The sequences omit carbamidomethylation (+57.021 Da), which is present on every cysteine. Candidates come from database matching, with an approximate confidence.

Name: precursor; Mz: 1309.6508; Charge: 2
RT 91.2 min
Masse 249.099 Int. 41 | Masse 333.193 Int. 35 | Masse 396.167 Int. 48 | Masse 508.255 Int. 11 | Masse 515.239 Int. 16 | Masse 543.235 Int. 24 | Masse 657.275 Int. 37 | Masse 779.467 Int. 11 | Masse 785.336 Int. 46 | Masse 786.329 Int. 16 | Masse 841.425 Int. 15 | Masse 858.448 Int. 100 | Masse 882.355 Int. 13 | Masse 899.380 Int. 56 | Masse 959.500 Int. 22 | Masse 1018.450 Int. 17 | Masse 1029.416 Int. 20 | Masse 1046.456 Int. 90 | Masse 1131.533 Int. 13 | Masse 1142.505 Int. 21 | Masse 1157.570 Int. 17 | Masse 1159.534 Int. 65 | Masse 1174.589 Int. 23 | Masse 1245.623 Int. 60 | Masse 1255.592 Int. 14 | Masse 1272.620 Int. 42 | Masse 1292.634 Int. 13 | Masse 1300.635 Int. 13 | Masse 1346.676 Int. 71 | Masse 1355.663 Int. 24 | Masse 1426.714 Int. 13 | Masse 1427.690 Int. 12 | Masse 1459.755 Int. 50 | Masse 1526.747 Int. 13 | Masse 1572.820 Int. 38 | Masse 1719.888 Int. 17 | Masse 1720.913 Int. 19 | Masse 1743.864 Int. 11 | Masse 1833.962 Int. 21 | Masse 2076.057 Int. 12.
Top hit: [-17.0265]-QHFFNQNFLLTAQSTPNNTVWK
Estimated probability: 99%
Modifications: cyclisation to pyroglutamate on the N-terminus
Error: +6.0 ppm
Bonds covered: 14 of 21
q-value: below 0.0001
Protein: NTF2-related export protein 2 (NXT2, Q9NPJ8)
Position in protein: 107-128
Species: Homo sapiens
Order not fixed by the main ion series: Q1-H2, Q13-S14, P16-V20, W21-K22
Assigned peaks: 249.099 b2 | 333.193 y2 | 396.167 b3 | 515.239 a4 | 543.235 b4 | 657.275 b5 | 785.336 b6 | 841.425 y7-NH3 | 858.448 y7 | 882.355 b7-NH3 | 899.380 b7 | 959.500 y8 | 1018.450 a8 | 1029.416 b8-NH3 | 1046.456 b8 | 1131.533 a9 | 1142.505 b9-NH3 | 1157.570 y10-NH3 | 1159.534 b9 | 1174.589 y10 | 1245.623 y11 | 1255.592 b10-NH3 | 1272.620 b10 | 1300.635 prec-H2O++ | 1346.676 y12 | 1355.663 b11-H2O | 1427.690 b12-NH3 | 1459.755 y13 | 1833.962 y16 | 2076.057 y18

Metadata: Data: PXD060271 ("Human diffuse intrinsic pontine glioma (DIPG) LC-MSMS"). Sampled organism(s): Homo sapiens. Sample conditions: material: cells; extract: anti-Flag immunoprecipitation. enzyme=trypsin. Fragmentation: HCD; instrument: Q Exactive HF.